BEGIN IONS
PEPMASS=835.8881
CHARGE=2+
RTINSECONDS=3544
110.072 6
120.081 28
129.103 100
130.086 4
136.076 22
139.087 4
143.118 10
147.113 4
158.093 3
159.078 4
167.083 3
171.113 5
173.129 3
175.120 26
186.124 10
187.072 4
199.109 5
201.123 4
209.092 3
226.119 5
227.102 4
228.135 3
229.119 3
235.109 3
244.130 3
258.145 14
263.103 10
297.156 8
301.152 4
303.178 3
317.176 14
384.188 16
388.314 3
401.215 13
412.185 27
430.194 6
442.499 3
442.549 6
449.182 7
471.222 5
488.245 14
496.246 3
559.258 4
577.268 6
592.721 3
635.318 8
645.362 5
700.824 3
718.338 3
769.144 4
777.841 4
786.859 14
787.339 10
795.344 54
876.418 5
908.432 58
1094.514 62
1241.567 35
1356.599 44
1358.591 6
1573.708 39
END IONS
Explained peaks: 175.120 y1, 401.215 y3, 488.245 y4, 635.318 y5, 795.344 y6, 908.432 y7, 1094.514 y8, 1241.567 y9, 1356.599 y10, 187.072 b2, 430.194 b4, 577.268 b5, 876.418 b7, 158.093 y1-NH3, 384.188 y3-NH3, 471.222 y4-NH3, 297.156 b3-H2O, 412.185 b4-H2O, 559.258 b5-H2O, 159.078 a2, 186.124 internal-GK, 199.109 internal-PE-CO, 209.092 internal-PE-H2O, 227.102 internal-PE, 235.109 internal-FS, 244.130 internal-KD, 263.103 internal-DF, 301.152 internal-GKD, 449.182 internal-DFW, 120.081 Imm-F
Candidate: EGKDFWLC[Carbamidomethyl]FSPER [almost certain, 99%]
Mods: carbamidomethylation on C8
Elemental formula: C76H107N19O22S
Precursor error: +3.5 ppm
Share of listed intensity explained: 60%
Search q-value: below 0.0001
Observed mass: 1669.762 Da
Stretches of unproven order: E1-G2, P11-E12

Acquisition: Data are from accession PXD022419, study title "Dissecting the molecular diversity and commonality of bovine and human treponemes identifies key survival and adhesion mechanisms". Sample conditions: material: cell pellet. Protease: trypsin. MS/MS acquired on Q Exactive.